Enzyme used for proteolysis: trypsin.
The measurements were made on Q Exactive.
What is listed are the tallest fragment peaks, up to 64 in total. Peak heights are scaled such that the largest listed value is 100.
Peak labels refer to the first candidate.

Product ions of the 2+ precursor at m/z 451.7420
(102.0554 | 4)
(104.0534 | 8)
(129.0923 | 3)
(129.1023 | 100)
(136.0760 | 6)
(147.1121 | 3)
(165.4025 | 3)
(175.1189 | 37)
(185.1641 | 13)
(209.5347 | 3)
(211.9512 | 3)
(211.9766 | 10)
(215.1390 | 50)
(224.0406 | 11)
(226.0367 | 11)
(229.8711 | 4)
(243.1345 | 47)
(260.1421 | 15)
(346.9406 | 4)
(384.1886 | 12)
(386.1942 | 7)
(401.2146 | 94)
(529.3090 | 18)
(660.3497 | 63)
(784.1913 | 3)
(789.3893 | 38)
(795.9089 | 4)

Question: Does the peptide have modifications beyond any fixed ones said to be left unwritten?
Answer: The answer is no.

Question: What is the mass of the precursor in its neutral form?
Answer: Mass (neutral) 901.469 Da, computed as (m/z − 1.00728) × 2.

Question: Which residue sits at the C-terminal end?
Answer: Residue: arginine (R).

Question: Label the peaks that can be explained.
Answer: 175.1189 is y1 +R; 401.2146 is y3 +PE; 529.3090 is y4 +K; 660.3497 is y5 +M; 789.3893 is y6 +E; 243.1345 is b2 +IE; 384.1886 is y3-NH3; 386.1942 is y6-H2O^2; 215.1390 is a2; 260.1421 is internal MK; 102.0554 is imm(E); 104.0534 is imm(M)

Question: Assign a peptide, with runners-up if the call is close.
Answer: IEMKPER
Confidence in the match: almost certain, 99%

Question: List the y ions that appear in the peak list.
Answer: y1, y3, y4, y5 and y6.

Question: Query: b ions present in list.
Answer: b2.